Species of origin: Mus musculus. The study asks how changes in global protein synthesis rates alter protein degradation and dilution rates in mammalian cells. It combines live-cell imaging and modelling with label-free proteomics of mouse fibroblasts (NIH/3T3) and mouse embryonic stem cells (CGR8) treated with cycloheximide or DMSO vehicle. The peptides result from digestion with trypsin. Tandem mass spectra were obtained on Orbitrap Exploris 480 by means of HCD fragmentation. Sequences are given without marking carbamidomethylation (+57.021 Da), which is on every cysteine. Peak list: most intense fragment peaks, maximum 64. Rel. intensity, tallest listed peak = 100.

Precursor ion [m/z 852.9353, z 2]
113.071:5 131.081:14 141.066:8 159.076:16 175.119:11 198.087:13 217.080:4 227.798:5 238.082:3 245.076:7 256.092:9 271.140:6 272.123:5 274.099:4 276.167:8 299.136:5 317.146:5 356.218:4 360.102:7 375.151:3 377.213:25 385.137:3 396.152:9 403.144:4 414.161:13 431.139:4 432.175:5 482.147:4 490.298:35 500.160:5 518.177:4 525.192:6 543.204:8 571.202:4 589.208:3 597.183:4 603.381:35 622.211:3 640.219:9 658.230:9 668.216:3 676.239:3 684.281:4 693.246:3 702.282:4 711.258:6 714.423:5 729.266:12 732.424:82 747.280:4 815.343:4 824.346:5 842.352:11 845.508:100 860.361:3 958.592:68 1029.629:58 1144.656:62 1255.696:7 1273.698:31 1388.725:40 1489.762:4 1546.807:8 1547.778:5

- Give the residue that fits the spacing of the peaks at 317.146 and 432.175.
  The distance between the peaks is 115.029, which fits the residue mass of aspartate (D), 115.027.

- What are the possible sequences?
  GTGTDEDALIEILTTR, probability 0.99

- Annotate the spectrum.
  131.081 = a2, 141.066 = b2-H2O, 159.076 = b2, 175.119 = y1, 198.087 = b3-H2O, 217.080 = int TD, 245.076 = int DE, 276.167 = y2, 299.136 = b4-H2O, 317.146 = b4, 356.218 = int LIE, 360.102 = int DED, 375.151 = int TGTD, 377.213 = y3, 403.144 = int GTDE, 414.161 = b5-H2O, 431.139 = int DEDA, 432.175 = b5, 490.298 = y4, 543.204 = b6-H2O, 603.381 = y5, 658.230 = b7-H2O, 676.239 = b7, 729.266 = b8-H2O, 732.424 = y6, 747.280 = b8, 842.352 = b9-H2O, 845.508 = y7, 860.361 = b9, 958.592 = y8, 1029.629 = y9, 1144.656 = y10, 1255.696 = y11-H2O, 1273.698 = y11, 1388.725 = y12, 1489.762 = y13, 1546.807 = y14